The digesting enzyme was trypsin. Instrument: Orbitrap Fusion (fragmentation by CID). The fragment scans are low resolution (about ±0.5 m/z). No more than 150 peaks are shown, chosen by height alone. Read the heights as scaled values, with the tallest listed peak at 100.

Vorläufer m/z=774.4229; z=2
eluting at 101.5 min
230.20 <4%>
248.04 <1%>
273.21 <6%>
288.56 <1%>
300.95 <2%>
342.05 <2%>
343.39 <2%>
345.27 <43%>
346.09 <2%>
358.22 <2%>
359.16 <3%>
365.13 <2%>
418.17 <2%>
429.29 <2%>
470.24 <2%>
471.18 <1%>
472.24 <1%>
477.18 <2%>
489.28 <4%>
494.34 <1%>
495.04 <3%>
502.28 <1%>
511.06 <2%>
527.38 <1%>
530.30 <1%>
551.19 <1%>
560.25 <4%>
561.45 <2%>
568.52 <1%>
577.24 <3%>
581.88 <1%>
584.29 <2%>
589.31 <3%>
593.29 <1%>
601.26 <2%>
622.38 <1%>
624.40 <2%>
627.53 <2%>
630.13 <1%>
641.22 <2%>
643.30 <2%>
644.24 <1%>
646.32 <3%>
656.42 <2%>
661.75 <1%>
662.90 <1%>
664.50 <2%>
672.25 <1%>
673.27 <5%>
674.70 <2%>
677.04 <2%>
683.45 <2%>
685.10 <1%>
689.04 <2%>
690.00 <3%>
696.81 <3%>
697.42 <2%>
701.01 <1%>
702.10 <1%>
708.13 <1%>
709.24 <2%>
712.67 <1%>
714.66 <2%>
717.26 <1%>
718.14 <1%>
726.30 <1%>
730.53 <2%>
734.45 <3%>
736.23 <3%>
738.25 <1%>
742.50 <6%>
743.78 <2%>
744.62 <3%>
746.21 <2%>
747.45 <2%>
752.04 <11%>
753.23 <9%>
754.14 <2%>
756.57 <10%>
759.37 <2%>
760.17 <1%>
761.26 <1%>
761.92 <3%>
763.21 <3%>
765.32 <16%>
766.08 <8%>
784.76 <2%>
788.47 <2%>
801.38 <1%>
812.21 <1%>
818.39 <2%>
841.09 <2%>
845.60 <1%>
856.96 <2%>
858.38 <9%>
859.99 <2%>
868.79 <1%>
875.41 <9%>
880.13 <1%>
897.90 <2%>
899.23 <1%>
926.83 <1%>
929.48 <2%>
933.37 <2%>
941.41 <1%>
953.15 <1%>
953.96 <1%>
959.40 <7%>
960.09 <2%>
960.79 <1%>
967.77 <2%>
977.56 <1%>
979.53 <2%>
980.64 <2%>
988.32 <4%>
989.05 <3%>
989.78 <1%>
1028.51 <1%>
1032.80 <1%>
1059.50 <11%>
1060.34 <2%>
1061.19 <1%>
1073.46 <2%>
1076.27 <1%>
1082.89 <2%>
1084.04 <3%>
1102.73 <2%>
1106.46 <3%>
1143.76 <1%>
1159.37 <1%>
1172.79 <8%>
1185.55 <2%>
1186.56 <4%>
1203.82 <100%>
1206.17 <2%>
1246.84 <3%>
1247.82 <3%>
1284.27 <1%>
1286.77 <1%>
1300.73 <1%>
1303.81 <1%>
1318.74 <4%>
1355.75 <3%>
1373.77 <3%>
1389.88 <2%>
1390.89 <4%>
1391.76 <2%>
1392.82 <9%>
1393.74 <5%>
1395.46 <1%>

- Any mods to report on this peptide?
  Yes: a TMT 6/10/11-plex tag on the N-terminus.

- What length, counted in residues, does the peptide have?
  Its length is 12 residues.

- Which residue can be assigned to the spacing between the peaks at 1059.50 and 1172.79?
  Observed 113.29, residue mass 113.08, matched to leucine or isoleucine (L/I).

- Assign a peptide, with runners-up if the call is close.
  [TMT6plex]-DPFTGQLAINSR
Match confidence: almost certain, 99%

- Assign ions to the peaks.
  [(489.28, "y4"), (560.25, "y5"), (858.38, "y8"), (959.40, "y9"), (1106.46, "y10"), (1203.82, "y11"), (345.27, "b1"), (589.31, "b3"), (875.41, "b6"), (1059.50, "b8"), (1172.79, "b9"), (1373.77, "b11"), (358.22, "y3-H2O"), (359.16, "y3-NH3"), (1185.55, "y11-H2O"), (1186.56, "y11-NH3"), (1355.75, "b11-H2O"), (765.32, "precursor-H2O++"), (1060.34, "b8 iso1")]

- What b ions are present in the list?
  b1, b3, b6, b8, b9 and b11.